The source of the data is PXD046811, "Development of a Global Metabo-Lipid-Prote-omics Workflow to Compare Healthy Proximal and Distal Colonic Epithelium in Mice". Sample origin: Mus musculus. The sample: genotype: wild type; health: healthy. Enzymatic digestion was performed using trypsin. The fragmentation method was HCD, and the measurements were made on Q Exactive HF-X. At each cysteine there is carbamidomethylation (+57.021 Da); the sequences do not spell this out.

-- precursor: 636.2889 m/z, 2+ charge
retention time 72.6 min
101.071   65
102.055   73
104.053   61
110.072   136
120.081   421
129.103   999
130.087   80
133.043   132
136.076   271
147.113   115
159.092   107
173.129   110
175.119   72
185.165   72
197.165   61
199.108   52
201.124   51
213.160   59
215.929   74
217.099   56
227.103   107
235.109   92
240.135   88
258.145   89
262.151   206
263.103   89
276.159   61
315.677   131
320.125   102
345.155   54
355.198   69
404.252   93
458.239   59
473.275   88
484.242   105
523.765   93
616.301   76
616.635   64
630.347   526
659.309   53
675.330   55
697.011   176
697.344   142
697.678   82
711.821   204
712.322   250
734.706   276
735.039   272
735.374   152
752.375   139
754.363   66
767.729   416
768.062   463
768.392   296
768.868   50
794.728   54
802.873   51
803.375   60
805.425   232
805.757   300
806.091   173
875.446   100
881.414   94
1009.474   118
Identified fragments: 101.071 is Q immonium, 102.055 is E immonium, 120.081 is F immonium, 129.103 is y1-H2O, 130.087 is y1-NH3, 147.113 is y1, 159.092 is W immonium, 235.109 is a2, 258.145 is y2-NH3, 263.103 is b2, 320.125 is b3, 752.375 is y6, 881.414 is y7, 1009.474 is y9
ID: FDGAEGSWFQK
Confidence: very high, 99%
Other candidates: nothing close
Modified residues: none
Calculated mass: 1270.5619 Da
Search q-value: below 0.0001
Protein: Rho guanine nucleotide exchange factor 1 (Arhgef1, Q61210)
Probable co-eluting peptide: WGTLTDCVVMRDPQTK [z=3] - 345.155 is b3, 458.239 is b4, 473.275 is y4, 875.446 is y7